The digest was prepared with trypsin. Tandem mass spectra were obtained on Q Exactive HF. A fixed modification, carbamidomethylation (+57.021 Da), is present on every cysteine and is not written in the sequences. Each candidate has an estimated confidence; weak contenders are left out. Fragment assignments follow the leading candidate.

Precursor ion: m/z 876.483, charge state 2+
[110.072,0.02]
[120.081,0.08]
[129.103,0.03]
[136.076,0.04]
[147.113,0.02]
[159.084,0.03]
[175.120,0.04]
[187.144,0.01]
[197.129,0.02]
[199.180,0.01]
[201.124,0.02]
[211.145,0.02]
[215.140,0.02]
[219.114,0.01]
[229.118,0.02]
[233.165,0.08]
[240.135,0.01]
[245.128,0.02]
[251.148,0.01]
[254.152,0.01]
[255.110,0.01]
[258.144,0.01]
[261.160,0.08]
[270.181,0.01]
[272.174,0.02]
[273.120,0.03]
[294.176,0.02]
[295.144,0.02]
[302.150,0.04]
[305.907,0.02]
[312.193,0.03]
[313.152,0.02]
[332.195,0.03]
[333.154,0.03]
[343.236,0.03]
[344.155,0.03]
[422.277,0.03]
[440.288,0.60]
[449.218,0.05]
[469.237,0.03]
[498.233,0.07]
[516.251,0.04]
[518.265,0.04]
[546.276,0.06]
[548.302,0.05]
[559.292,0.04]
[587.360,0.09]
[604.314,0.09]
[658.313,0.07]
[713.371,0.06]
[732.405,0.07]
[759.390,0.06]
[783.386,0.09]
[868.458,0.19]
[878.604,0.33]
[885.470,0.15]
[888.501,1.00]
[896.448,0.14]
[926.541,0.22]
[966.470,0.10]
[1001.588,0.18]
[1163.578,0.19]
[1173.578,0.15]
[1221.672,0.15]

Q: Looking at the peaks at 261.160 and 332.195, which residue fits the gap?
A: The gap is 71.035, which matches alanine (A), residue mass 71.037.

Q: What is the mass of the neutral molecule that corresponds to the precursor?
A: By the relation M = (m/z − 1.00728) × 2, M is 1750.951 Da.

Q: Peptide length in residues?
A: Number of residues: 16.

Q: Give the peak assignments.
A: [(120.081, "immonium F"), (129.103, "y1-18"), (147.113, "y1"), (197.129, "internal PV"), (211.145, "internal LP"), (219.114, "internal AF"), (233.165, "a2"), (245.128, "internal FP"), (255.110, "internal ASN-18"), (261.160, "b2"), (273.120, "internal ASN"), (295.144, "internal FF"), (302.150, "internal PGF"), (332.195, "b3"), (333.154, "internal NAF"), (343.236, "y3"), (344.155, "internal ASNA"), (422.277, "y4-18"), (440.288, "y4"), (449.218, "internal PGFF"), (516.251, "b5-17"), (546.276, "internal PGFFP"), (587.360, "y5"), (604.314, "b6"), (888.501, "y8"), (1001.588, "y9")]

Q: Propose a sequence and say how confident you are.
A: FLASNAFLPGFFPPVK
P(correct): 0.99
Alternatives: n/a

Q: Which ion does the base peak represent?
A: What appears at m/z 888.501 is y8, namely the last 8 residues (PGFFPPVK), charge 1+.